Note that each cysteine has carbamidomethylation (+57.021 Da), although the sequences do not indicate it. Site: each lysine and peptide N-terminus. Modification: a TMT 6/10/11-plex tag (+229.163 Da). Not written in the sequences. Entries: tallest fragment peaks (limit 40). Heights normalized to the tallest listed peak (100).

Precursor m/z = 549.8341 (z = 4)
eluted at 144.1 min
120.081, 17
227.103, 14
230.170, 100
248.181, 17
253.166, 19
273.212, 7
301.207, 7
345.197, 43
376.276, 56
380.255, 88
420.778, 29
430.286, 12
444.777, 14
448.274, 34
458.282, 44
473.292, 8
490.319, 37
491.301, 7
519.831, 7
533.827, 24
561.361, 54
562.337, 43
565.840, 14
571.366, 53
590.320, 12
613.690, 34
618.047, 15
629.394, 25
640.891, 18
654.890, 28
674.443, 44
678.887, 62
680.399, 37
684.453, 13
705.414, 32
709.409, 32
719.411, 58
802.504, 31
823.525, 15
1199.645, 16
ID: DILLRPELEELRNK, probability 0.99
Calculated monoisotopic mass: 2195.3043 Da; Error: +1.3 ppm; Share of listed intensity explained: 62%; Backbone bonds with an ion: 10 of 13; Protein: NADH-cytochrome b5 reductase 3 (CYB5R3, P00387); Measured neutral mass: 2195.307 Da
Fragment assignments: int PE (227.103); cleaved tag (230.170); b1 (345.197); y1 (376.276); y4^2 (380.255); b5^2 (420.778); a2 (430.286); y5^2 (444.777); b2 (458.282); y2-17 (473.292); y2 (490.319); b7^2 (533.827); y7^2 (565.840); b3 (571.366); y13^3 (618.047); y3-17 (629.394); b9^2 (654.890); y9^2 (678.887); b4 (684.453); b10^2 (719.411); b5-17 (823.525)

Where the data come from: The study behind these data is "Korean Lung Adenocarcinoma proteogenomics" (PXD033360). Organism of origin: Homo sapiens. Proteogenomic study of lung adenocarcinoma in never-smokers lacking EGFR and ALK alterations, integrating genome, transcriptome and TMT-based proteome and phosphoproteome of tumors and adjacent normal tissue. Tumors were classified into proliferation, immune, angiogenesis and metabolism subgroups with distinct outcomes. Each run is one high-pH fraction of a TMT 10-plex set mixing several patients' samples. The sample: material: lung tissue; clinical group: never-smoker lung adenocarcinoma without EGFR or ALK alteration; extract: tryptic peptides, high-pH reversed-phase fraction, global proteome; fraction: 2. The sample was digested using trypsin. Data were collected with HCD fragmentation on Q Exactive.